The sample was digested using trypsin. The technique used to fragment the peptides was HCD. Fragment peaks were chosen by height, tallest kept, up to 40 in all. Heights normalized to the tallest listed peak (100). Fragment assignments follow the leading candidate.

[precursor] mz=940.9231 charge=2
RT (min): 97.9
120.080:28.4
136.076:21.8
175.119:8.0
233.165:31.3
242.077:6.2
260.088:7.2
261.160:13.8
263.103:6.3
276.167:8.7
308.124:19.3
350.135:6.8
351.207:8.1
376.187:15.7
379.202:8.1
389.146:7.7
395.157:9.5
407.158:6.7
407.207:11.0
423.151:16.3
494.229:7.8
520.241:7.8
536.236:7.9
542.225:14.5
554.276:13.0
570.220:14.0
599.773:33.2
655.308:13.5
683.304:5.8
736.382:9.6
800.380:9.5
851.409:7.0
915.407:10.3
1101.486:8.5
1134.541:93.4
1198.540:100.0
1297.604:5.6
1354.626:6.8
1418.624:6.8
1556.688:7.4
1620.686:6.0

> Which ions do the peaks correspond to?
1198.540: y9; 1134.541: y9-CH4SO; 599.773: y9^2; 233.165: a2; 120.080: imm(F); 136.076: imm(Y); 308.124: SGY internal; 423.151: DSGY internal; 376.187: b3; 261.160: b2; 655.308: a6; 554.276: y4; 407.207: y3; 915.407: y7; 736.382: y6-CH4SO; 800.380: y6; 276.167: y2; 1101.486: y8; 175.119: y1; 520.241: b5; 1556.688: y13-CH4SO; 260.088: DSG internal; 851.409: y7-CH4SO; 1354.626: y11-CH4SO; 1418.624: y11; 350.135: FDS internal; 407.158: FDSG internal; 263.103: FD internal; 242.077: DSG-H2O internal; 1620.686: y13; 683.304: b6; 1297.604: y10-CH4SO

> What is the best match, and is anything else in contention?
IFDSGYPWDM[Oxidation]VFMTR
Est. probability: 0.99

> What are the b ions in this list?
b2, b3, b5 and b6.

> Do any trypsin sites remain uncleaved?
The peptide contains none.

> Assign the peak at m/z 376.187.
The identity of the m/z 376.187 peak is b3: the first 3 residues (IFD), charge 1+.

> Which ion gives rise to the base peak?
The signal at m/z 1198.540 corresponds to y9, namely the last 9 residues (PWDMVFMTR), charge 1+.